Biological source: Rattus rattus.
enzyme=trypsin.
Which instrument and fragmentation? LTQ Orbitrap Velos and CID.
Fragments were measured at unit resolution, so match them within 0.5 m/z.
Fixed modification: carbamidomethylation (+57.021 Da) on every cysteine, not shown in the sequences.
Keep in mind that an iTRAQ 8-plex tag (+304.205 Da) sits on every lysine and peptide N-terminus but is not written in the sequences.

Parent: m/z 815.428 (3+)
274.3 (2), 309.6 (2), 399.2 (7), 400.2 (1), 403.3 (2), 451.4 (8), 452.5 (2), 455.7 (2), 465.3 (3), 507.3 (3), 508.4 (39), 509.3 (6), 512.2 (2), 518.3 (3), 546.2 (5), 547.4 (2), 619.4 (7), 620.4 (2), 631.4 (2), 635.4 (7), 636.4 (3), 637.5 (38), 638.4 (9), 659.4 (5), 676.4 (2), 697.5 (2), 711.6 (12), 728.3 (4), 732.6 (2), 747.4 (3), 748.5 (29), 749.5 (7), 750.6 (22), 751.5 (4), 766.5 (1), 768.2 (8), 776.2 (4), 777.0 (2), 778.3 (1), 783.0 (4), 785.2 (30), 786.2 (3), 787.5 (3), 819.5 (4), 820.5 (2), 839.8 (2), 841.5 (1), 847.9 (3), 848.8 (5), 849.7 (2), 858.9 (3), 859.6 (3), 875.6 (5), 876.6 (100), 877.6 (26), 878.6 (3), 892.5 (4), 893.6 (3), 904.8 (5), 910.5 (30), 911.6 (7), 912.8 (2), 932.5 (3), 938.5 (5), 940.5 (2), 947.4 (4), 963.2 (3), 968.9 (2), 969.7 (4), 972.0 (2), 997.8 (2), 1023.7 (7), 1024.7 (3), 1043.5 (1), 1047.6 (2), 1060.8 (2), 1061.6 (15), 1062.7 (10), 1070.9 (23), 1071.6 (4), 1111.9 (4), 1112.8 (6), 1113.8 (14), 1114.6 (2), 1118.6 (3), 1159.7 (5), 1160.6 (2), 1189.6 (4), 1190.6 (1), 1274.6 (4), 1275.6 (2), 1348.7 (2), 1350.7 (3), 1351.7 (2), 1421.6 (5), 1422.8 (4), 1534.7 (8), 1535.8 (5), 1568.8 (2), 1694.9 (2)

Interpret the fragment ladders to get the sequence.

The 3+ precursor ion, m/z 815.428, has neutral mass 2443.262 Da.

The y series is read from the C-terminus and starts from water plus a proton (19.018):
y1 451.4: +432.4 = K(+304.21)
y2 508.4: +57.0 = G
y3 637.5: +129.1 = E
y4 750.6: +113.1 = L/I
y5 910.5: +159.9 = C(+57.02)
y6 1023.7: +113.2 = L/I
y(n) 1568.8: +545.1 = tentatively K(+304.21) + L/I, order unknown
Intact peptide (MH+) less the final y ion: 875.5 = a gap (residues unknown)

For the b series, read from the N-terminus and start from a proton (1.007):
b1 465.3: +464.3 = C(+57.02) with the terminal +304.21
b3 635.4: +170.1 = tentatively A + V, or G + L/I, order unknown
b4 748.5: +113.1 = L/I
b5 876.6: +128.1 = Q
b(n) 1159.7: +283.1 = tentatively P + W, order unknown
b(n) 1274.6: +114.9 = D
b(n) 1694.9: +420.3 = a gap (residues unknown)

Joining the ladders at b 1274.6 and y 1023.7: 147.0 = F

Sequence with mass gaps: C{170.1}LQ{283.1}DFLCLEGK. Any L could be I.

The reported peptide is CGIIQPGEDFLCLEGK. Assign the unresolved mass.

The gap of 170.1 is GI, calculated 170.106.
The gap of 283.1 is PGE, calculated 283.117.
Total: 2443.270 Da calculated, 2443.262 Da from the precursor.

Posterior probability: 99%
Peaks accounted for:
mz,ion
451.4,y(1)
508.4,y(2)
637.5,y(3)
750.6,y(4)
910.5,y(5)
1023.7,y(6)
1568.8,y(11)
785.2,y(11)(2+)
465.3,b(1)
635.4,b(3)
748.5,b(4)
876.6,b(5)
1159.7,b(8)
1274.6,b(9)
711.6,b(10)(2+)
768.2,b(11)(2+)
1694.9,b(12)
847.9,b(12)(2+)
619.4,y(3)-18
732.6,y(4)-18
859.6,b(5)-17
452.5,y(1) iso1
509.3,y(2) iso1
620.4,y(3)-18 iso1
636.4,b(3) iso1
638.4,y(3) iso1
749.5,b(4) iso1
751.5,y(4) iso1
877.6,b(5) iso1
911.6,y(5) iso1
1024.7,y(6) iso1
1160.6,b(8) iso1
1275.6,b(9) iso1